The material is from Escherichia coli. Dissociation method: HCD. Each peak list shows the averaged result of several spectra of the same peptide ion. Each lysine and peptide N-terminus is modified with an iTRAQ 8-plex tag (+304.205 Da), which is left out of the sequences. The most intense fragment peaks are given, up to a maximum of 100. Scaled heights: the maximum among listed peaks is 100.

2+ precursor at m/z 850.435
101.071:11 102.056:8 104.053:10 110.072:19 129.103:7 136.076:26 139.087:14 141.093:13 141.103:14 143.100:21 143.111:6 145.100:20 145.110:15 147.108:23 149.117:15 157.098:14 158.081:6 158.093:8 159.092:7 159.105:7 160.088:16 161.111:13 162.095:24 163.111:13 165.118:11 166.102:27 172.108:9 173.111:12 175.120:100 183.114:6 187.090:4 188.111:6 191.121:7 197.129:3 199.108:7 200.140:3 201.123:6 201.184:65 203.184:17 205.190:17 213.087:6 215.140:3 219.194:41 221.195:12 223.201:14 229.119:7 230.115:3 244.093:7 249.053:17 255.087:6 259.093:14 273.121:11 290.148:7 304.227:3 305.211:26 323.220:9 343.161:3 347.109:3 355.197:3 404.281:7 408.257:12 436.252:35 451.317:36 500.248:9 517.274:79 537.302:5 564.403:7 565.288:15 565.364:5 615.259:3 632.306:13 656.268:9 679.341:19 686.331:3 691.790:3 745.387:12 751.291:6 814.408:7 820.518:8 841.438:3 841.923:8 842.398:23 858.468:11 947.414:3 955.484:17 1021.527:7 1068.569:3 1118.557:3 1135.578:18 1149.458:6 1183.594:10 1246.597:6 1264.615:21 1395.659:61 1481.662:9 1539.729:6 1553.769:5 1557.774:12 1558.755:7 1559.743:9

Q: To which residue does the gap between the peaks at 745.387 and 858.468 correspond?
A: gap=113.081; residue=leucine or isoleucine (L/I); residue mass=113.084

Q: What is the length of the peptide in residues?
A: 11 residues in total.

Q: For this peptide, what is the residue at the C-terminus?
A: That is arginine (R).

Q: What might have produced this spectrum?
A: {"MENYLIDNLDR": 0.99}

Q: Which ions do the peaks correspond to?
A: E immonium at 102.056 | M immonium at 104.053 | Y immonium at 136.076 | y1-NH3 at 158.093 | y1 at 175.120 | y2-NH3 at 273.121 | y2 at 290.148 | cleaved tag at 305.211 | int IDN at 343.161 | a1 at 408.257 | b1 at 436.252 | y4-NH3 at 500.248 | y4 at 517.274 | a2 at 537.302 | b2 at 565.288 | y5 at 632.306 | b3 at 679.341 | y6 at 745.387 | a4 at 814.408 | prec-H2O++ at 841.438 | prec-NH3++ at 841.923 | b4 at 842.398 | y7 at 858.468 | b5 at 955.484 | y8 at 1021.527 | b6 at 1068.569 | y9-NH3 at 1118.557 | y9 at 1135.578 | b7 at 1183.594 | y10-H2O at 1246.597 | y10 at 1264.615

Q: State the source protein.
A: Regulatory protein AsnC (asnC, P0ACI6), residues 1 to 11.